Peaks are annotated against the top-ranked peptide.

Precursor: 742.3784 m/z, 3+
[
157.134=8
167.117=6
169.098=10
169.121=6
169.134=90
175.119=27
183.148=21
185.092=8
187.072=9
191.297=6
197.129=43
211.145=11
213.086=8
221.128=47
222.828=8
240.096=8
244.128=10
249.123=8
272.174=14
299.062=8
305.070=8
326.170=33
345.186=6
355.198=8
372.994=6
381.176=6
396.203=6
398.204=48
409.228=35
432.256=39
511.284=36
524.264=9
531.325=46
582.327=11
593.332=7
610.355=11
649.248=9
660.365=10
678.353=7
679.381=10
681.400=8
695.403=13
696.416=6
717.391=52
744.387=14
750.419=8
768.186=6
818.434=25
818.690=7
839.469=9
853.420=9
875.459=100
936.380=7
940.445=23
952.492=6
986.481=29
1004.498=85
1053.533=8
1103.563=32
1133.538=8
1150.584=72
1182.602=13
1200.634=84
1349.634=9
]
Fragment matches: {"175.119": "y1", "221.128": "a2", "249.123": "b2", "272.174": "y2", "409.228": "y3", "524.264": "y4", "717.391": "y13^2", "853.420": "y7", "940.445": "y8", "1053.533": "y9", "1150.584": "y10"}
Shortlist:
1. TFEQAQSLGIPLSTLDDHPR (99%)
Modifications: none; Elemental formula: C97H153N27O33; Theoretical neutral mass: 2224.1124 Da; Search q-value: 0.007; Observed mass: 2224.113 Da; Order taken from the database: T1-F2, E3-S7, L8-I10, T14-D16

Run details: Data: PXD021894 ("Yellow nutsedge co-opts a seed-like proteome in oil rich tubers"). The study asks whether oil-rich, desiccation-tolerant tubers of yellow nutsedge accumulate a seed-like proteome. Proteomes of four stages of tuber development, in five replicates, were compared with roots and leaves. A lipid-droplet enriched fraction was also analysed. Conditions of this sample: organism: Cyperus esculentus var. sativus. The proteins had been digested by trypsin. The mass spectrometer used was Q Exactive HF, with HCD as the fragmentation method.